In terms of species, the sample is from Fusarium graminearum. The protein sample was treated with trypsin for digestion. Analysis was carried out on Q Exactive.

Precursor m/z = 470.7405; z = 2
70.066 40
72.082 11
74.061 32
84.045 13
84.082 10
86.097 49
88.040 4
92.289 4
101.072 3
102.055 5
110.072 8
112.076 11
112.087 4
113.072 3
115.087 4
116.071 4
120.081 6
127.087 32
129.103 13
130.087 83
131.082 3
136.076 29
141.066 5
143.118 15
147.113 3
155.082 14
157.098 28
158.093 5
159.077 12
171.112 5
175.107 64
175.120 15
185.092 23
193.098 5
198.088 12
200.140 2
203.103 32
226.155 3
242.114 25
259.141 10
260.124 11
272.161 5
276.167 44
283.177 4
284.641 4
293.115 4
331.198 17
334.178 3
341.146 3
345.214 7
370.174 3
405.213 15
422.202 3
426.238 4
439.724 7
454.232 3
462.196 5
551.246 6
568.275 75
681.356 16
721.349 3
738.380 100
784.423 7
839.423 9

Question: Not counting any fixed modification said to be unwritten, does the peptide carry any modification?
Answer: None.

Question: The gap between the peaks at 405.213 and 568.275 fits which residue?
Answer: The difference is 163.062, which corresponds to tyrosine (Y), residue mass 163.063.

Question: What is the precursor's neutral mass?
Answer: Applying (m/z − 1.00728) × 2 yields 939.466 Da.

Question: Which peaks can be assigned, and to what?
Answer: 175.120 is y1 +R | 276.167 is y2 +T | 405.213 is y3 +E | 568.275 is y4 +Y | 284.641 is y4^2+ | 681.356 is y5 +I | 738.380 is y6 +G | 839.423 is y7 +T | 203.103 is b2 +TT | 260.124 is b3 +G | 158.093 is y1-NH3 | 259.141 is y2-NH3 | 551.246 is y4-NH3 | 721.349 is y6-NH3 | 185.092 is b2-H2O | 242.114 is b3-H2O | 74.061 is a1 | 175.107 is a2 | 131.082 is TG-CO internal | 141.066 is TG-H2O internal | 143.118 is GI-CO internal | 159.077 is TG internal | 171.112 is GI internal | 272.161 is TGI internal | 293.115 is YE internal | 334.178 is GIY internal | 84.045 is imm. E-H2O | 86.097 is imm. L/I | 102.055 is imm. E | 112.087 is imm. R-NH3 | 136.076 is imm. Y

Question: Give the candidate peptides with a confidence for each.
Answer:
1. TTGIYETR (prob. 0.99)

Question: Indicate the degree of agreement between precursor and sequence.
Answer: The theoretical m/z is 470.7404, which gives an error of +0.3 ppm.

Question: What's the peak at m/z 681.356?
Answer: Ion y5 is the peak at m/z 681.356: the last 5 residues (IYETR), charge 1+.